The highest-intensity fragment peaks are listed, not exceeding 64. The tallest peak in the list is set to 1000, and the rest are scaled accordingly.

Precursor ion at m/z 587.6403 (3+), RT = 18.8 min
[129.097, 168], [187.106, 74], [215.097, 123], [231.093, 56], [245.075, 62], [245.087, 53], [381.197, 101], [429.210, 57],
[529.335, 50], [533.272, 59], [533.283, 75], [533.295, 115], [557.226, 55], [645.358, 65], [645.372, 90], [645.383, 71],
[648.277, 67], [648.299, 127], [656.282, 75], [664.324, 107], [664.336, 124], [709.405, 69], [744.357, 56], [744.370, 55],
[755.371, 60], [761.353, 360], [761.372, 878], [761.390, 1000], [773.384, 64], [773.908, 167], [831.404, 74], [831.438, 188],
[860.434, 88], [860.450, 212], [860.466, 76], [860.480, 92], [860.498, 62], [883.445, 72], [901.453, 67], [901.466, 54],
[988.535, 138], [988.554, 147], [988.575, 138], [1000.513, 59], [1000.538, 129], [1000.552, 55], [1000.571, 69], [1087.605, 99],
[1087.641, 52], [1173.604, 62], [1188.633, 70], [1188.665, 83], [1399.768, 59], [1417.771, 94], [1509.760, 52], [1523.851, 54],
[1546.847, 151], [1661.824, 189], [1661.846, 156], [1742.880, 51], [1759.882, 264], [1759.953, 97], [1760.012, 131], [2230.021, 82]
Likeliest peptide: VDEQTTVKVPMMNRL
Confidence in the match: almost certain
Theoretical neutral mass: 1759.8961 Da
Mass error: +1.7 ppm
Backbone bonds with an ion: 11 of 14
Species: Bos taurus
Precursor neutral mass: 1759.899 Da
Order taken from the database: M12-L15
Fragment ions: 761.372 y6 | 860.450 y7 | 1661.824 y14 | 831.438 y14 2+ | 773.908 y13 2+ | 1546.847 y13 | 988.535 y8 | 1000.538 b9 | 215.097 b2 | 664.324 y5 | 381.197 y6 2+ | 1087.605 y9 | 1417.771 y12 | 1188.665 y10 | 533.283 y4 | 656.282 b6-H2O | 187.106 a2 | 883.445 b8-H2O | 709.405 y12 2+ | 645.358 y11 2+ | 773.384 b7 | 245.075 internal-DE | 755.371 b7-H2O | 1399.768 y12-H2O | 744.357 y6-NH3 | 901.466 b8

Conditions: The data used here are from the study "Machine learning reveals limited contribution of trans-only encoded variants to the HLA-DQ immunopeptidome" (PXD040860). Sampled organism(s): Homo sapiens. Sample conditions: run type: fraction series; strain: IHW09060; material: HLA-homozygous B lymphoblastoid cells; medium: RPMI with 15% fetal bovine serum and sodium pyruvate; extract: HLA-DQ-bound peptides (SPVL3 antibody affinity eluate); fraction: RP-HPLC fraction 21. No protease was added before measurement. Instrument used: TripleTOF 5600.